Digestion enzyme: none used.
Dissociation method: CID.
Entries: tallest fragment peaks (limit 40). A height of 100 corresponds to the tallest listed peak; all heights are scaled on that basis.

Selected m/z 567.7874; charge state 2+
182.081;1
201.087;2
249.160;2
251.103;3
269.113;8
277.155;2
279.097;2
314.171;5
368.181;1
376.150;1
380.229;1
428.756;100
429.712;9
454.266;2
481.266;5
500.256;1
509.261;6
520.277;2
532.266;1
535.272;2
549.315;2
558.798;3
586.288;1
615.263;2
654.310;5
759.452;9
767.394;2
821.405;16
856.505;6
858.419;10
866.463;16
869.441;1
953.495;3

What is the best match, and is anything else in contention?
AEIPDQLVSY
ID confidence: secure
Alternatives: none close

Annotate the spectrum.
182.081 is y1+; 269.113 is y2+; 368.181 is y3+; 481.266 is y4+; 821.405 is y7+; 201.087 is b2+; 314.171 is b3+; 654.310 is b6+; 767.394 is b7+; 866.463 is b8+; 953.495 is b9+; 251.103 is y2-H2O+

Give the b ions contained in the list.
b2, b3, b6, b7, b8 and b9.

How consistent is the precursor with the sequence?
-0.2 ppm, based on a calculated m/z of 567.7875.